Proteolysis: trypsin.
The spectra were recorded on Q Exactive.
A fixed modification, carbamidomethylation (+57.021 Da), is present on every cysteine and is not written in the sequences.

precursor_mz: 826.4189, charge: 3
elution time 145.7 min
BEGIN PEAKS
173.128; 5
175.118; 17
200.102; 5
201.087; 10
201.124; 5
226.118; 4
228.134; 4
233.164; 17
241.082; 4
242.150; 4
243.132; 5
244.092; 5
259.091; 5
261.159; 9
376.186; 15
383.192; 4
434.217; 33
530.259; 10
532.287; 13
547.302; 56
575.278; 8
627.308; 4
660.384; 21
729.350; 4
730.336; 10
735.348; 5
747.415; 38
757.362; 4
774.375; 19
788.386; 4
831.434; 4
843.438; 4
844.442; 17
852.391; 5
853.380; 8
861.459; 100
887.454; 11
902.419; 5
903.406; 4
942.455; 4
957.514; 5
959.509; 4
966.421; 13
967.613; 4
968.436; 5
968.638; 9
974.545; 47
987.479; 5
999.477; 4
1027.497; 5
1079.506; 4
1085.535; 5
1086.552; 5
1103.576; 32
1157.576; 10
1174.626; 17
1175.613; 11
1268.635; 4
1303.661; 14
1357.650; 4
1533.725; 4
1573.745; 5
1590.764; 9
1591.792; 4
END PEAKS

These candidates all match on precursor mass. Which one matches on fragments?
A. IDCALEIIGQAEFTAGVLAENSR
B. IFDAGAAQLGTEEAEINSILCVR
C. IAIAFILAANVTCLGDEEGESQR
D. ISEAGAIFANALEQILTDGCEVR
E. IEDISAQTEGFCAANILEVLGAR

B. Matching b and y ions: 1 for A, 16 for B, 1 for C, 2 for D and 4 for E.

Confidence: high
Matched peaks: y1 = 175.118, y3 = 434.217, y4 = 547.302, y5 = 660.384, y6 = 747.415, y7 = 861.459, y8 = 974.545, y9 = 1103.576, y10 = 1174.626, y11 = 1303.661, y14 = 1590.764, b2 = 261.159, b3 = 376.186, b6 = 575.278, b8 = 774.375, b9 = 887.454, y8-NH3 = 957.514, y9-NH3 = 1086.552, y14-NH3 = 1573.745, a2 = 233.164, internal-SI-CO = 173.128, internal-AQ = 200.102, internal-EA = 201.087, internal-SI = 201.124, internal-IN = 228.134, internal-EE-H2O = 241.082, internal-QL = 242.150, internal-EI = 243.132, internal-DAG = 244.092, internal-EE = 259.091